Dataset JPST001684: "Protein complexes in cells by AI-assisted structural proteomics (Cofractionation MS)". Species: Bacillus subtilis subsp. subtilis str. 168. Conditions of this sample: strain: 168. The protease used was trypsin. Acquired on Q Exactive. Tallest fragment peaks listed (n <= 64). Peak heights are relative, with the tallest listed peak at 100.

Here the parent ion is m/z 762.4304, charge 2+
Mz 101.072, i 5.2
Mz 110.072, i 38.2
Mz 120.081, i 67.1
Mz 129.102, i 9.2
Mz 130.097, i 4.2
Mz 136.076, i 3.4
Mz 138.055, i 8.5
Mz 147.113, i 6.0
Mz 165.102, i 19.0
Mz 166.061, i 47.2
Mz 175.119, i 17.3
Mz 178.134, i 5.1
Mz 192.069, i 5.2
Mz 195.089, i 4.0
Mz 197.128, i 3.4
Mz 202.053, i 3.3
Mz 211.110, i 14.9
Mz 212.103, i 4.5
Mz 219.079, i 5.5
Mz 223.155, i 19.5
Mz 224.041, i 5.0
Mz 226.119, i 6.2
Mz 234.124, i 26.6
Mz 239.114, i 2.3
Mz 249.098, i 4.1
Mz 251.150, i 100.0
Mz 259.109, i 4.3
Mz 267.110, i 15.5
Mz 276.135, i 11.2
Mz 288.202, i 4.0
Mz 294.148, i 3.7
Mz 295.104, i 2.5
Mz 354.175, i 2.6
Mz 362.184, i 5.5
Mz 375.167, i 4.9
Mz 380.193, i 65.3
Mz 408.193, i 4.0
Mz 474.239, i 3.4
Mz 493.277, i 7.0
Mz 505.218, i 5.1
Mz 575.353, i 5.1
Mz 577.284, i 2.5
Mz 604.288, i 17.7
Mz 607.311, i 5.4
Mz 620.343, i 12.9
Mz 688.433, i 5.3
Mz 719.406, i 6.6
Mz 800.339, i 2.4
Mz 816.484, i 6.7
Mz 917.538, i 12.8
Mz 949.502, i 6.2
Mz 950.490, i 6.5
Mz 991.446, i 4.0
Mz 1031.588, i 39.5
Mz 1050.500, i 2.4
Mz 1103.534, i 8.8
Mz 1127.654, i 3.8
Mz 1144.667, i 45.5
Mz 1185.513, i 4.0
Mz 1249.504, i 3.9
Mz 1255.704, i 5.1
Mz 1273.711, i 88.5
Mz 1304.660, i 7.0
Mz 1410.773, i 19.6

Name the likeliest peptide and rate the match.
IHEINTQLSTVIR (confident)

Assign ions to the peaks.
mz,ion
101.072,immonium Q
110.072,immonium H
175.119,y1
223.155,a2
239.114,int HE-CO
249.098,int HE-H2O
251.150,b2
267.110,int HE
288.202,y2
362.184,b3-H2O
380.193,b3
493.277,b4
575.353,y5
607.311,b5
688.433,y6
816.484,y7
917.538,y8
949.502,b8
1031.588,y9
1127.654,y10-NH3
1144.667,y10
1255.704,y11-H2O
1273.711,y11
1410.773,y12

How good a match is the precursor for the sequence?
From the calculated m/z, 762.4306, an error of -0.3 ppm follows.